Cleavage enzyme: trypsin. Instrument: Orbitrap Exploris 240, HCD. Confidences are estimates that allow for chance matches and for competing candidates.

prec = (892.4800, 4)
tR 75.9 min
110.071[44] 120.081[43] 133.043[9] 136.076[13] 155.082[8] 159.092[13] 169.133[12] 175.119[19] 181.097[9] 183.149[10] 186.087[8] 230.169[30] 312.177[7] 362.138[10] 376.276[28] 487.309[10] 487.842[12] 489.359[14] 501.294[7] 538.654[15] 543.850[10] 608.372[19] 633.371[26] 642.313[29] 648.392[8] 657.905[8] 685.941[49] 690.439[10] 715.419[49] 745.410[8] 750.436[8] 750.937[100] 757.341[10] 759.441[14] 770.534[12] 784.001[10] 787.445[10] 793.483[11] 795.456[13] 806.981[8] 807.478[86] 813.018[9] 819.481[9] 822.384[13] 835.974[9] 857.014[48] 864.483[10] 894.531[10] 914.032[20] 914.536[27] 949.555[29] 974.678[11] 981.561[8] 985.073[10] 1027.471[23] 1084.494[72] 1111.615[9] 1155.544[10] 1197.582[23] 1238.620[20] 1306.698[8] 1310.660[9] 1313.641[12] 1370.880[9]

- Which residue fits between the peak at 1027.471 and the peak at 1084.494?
  The observed gap, 57.023, agrees with the residue mass of glycine (G), 57.021.

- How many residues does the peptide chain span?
  Length: 31 residues.

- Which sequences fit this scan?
  (tmt)-GDITK(tmt)LEVDAIVNAANSSLLGGGGVDGC(cam)IHR [firm, 99%]

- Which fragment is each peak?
  110.071  Imm-H
133.043  Imm-C(cam)
175.119  y1
186.087  NA internal
230.169  cleaved tag
312.177  y2
487.309  b5(2+)
543.850  b6(2+)
608.372  b7(2+)
642.313  y5
657.905  b8(2+)
715.419  b9(2+)
750.937  b10(2+)
757.341  y6
807.478  b11(2+)
857.014  b12(2+)
914.032  b13(2+)
914.536  b13(2+) 13C
949.555  b14(2+)
985.073  b15(2+)
1027.471  y10
1084.494  y11
1197.582  y12
1310.660  y13

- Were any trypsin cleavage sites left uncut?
  It contains 1, located after K5.